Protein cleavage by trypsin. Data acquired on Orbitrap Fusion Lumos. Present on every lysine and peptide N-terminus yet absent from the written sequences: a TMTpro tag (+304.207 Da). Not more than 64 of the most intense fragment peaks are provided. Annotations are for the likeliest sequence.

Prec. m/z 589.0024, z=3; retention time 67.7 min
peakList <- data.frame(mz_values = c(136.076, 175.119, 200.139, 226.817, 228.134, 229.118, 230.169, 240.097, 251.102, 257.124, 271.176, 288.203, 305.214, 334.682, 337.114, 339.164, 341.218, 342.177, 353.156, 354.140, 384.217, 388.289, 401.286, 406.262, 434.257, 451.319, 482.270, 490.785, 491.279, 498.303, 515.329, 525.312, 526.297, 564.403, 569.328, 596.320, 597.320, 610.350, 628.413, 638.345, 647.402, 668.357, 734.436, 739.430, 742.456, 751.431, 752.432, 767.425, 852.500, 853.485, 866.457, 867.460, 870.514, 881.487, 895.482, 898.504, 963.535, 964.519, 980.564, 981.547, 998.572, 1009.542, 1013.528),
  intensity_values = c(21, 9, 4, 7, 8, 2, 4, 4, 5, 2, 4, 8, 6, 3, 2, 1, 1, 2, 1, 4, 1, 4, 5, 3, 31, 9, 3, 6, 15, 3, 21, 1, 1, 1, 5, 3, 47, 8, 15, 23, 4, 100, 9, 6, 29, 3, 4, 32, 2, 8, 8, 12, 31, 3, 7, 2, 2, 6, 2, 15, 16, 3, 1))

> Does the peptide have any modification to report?
No, none to report.

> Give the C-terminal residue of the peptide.
R, arginine.

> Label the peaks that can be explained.
175.119 -> y1 +R; 288.203 -> y2 +L; 401.286 -> y3 +I; 515.329 -> y4 +N; 628.413 -> y5 +I; 742.456 -> y6 +N; 870.514 -> y7 +Q; 998.572 -> y8 +Q; 434.257 -> b1 +E; 597.320 -> b2 +Y; 668.357 -> b3 +A; 767.425 -> b4 +V; 895.482 -> b5 +Q; 271.176 -> y2-NH3; 498.303 -> y4-NH3; 853.485 -> y7-NH3; 981.547 -> y8-NH3; 491.279 -> y8-NH3^2; 406.262 -> a1; 569.328 -> a2; 739.430 -> a4; 200.139 -> int VQ-CO; 228.134 -> int VQ; 257.124 -> int QQ; 341.218 -> int INI; 342.177 -> int NIN; 136.076 -> Y immonium; 305.214 -> whole tag

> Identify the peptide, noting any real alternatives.
#1 EYAVQQNINILR	99%